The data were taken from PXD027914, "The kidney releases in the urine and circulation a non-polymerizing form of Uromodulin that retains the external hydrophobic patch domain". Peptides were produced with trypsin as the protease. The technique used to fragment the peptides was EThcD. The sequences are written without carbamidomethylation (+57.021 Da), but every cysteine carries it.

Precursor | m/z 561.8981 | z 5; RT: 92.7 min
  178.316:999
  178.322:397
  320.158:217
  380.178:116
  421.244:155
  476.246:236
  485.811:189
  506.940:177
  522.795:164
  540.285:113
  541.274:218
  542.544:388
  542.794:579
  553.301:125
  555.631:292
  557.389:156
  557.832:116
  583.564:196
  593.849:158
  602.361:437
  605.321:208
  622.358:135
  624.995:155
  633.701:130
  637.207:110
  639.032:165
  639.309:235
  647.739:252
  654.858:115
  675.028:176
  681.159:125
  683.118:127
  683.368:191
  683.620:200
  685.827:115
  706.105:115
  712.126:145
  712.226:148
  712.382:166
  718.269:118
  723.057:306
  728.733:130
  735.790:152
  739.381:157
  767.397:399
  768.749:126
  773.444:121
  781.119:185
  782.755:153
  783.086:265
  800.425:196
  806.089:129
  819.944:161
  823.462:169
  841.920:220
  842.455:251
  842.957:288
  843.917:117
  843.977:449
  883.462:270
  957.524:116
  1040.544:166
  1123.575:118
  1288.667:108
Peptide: HVHSLHGYFLRPGDAALPVVYSVDR
How sure: leaning
Lower-ranked matches: -
Annotated peaks: y5++ (320.16) | y4 (476.25) | c13+++ (506.94) | y5 (639.31) | b20+++ (723.06) | c20+++ (728.73) | z20+++ (739.38) | c21+++ (783.09) | z22+++ (806.09) | c24+++ (883.46) | z12 (1288.67)